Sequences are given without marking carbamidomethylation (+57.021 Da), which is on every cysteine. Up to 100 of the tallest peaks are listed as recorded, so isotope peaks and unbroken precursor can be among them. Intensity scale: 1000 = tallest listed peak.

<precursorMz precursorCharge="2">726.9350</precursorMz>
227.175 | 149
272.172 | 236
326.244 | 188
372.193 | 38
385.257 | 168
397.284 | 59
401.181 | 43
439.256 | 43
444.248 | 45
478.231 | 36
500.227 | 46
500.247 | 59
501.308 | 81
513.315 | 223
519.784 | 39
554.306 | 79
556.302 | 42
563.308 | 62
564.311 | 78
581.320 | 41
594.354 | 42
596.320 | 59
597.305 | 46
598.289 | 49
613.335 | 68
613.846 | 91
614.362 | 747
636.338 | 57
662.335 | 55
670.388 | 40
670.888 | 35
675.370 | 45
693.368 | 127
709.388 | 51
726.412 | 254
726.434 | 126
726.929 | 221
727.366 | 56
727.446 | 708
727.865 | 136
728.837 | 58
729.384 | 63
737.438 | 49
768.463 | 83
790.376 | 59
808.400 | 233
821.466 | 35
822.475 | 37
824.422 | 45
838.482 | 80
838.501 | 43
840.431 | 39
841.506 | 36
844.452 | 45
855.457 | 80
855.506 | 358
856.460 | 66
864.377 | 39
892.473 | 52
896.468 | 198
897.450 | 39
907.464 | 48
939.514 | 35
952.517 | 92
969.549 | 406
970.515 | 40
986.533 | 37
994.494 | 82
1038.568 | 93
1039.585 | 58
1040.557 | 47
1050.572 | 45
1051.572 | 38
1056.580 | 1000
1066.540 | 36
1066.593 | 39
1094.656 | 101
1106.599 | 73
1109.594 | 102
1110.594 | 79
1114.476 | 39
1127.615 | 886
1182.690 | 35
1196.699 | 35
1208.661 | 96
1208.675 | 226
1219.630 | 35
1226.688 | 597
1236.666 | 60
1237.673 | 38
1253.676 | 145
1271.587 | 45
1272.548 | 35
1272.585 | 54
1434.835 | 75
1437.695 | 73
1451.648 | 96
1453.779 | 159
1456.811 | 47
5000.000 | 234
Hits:
* LIVASNQLTQLPR (prob. 99%)
Theoretical neutral mass: 1451.8460 Da | Error: +6.5 ppm | Share of listed intensity explained: 51% | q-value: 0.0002
Peak assignments:
272.172: y2
385.257: y3
513.315: y4
614.362: y5
855.506: y7
969.549: y8
1056.580: y9
1127.615: y10
564.311: y10(2+)
1226.688: y11
613.846: y11(2+)
670.388: y12(2+)
227.175: b2
326.244: b3
397.284: b4
838.482: y7-NH3
952.517: y8-NH3
1038.568: y9-H2O
519.784: y9-H2O(2+)
1208.675: y11-H2O
709.388: b7-NH3
822.475: b8-NH3
726.929: prec(2+)
401.181: int. ASNQ
670.888: y12(2+) isotope

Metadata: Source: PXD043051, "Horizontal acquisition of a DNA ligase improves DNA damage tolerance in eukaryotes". Organism of origin: Adineta vaga. Conditions of this sample: material: whole animal soluble protein extract. enzyme=trypsin. Measured on timsTOF Pro.